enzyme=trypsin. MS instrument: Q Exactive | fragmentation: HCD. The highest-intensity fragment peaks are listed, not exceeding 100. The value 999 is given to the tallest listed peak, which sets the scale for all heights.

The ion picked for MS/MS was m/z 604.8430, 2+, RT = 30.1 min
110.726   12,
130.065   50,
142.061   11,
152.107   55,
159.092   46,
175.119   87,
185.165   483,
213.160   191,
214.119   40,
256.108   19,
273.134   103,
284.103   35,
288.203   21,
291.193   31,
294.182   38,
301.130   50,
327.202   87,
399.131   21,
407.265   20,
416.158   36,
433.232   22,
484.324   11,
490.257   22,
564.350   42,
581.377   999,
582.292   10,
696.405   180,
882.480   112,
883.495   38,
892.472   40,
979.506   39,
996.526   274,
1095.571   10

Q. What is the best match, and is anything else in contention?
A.
* LVNWDPK(cr)LR 99%

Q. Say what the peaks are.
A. 175.119 = y1 | 288.203 = y2 | 484.324 = y3 | 581.377 = y4 | 291.193 = y4^2+ | 696.405 = y5 | 882.480 = y6 | 996.526 = y7 | 213.160 = b2 | 327.202 = b3 | 564.350 = y4-NH3 | 433.232 = y6-NH3^2+ | 979.506 = y7-NH3 | 490.257 = y7-NH3^2+ | 185.165 = a2 | 214.119 = int. VN | 273.134 = int. NW-CO | 294.182 = int. PK(cr) | 301.130 = int. NW | 407.265 = int. PK(cr)L | 416.158 = int. NWD | 159.092 = immonium W